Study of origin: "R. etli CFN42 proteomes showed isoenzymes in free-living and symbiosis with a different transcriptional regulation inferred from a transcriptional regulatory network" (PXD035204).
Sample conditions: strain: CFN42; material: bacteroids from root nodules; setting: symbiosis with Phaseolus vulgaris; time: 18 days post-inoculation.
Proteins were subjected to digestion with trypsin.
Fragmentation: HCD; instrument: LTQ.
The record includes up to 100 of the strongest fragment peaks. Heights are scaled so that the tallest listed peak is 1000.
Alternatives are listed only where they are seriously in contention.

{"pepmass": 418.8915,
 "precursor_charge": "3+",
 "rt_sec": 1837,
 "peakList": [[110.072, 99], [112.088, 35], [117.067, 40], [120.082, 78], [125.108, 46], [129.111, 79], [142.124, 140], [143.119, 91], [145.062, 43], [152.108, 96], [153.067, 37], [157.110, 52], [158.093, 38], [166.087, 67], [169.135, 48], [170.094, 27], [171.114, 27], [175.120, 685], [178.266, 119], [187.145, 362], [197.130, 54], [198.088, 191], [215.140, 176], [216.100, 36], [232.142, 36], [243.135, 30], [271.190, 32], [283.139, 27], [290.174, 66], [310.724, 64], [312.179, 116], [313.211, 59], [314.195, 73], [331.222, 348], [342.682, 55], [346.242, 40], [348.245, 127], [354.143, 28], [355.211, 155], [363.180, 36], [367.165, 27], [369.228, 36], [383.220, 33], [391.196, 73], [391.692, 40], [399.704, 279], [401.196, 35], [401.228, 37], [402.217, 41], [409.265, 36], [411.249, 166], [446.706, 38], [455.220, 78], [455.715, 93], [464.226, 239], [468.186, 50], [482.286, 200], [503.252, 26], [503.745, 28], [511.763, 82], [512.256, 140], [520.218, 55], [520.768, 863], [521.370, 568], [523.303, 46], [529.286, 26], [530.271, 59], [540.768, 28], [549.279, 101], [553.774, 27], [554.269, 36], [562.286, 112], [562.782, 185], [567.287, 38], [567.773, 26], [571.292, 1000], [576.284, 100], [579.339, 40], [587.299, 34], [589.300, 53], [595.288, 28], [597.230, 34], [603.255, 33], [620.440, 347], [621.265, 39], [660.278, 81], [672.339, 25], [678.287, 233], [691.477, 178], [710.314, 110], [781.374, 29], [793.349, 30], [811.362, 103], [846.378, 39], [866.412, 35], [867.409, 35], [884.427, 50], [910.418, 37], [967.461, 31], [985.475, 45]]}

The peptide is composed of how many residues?
It contains 10 residues.

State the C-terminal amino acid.
R (arginine).

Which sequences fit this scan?
LTLENHTDRR (confidence 99%)

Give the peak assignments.
immonium H 110.07
immonium R-17 112.09
y1-18 157.11
y1-17 158.09
y1 175.12
a2 187.15
b2-18 197.13
b2 215.14
internal LE 243.14
y2-18 313.21
y2-17 314.20
y2 331.22
y5^2 342.68
internal HTD 354.14
y6^2 399.70
y7-18^2 455.22
y7-17^2 455.72
y7^2 464.23
internal NHTD 468.19
y8-18^2 511.76
y8-17^2 512.26
y8^2 520.77
y4-18 529.29
y4-17 530.27
y9-18^2 562.29
y9-17^2 562.78
y9^2 571.29
y6-17 781.37
y7-17 910.42

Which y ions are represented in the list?
y1, y2, y5, y6, y7, y8 and y9.

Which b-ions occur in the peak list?
b2.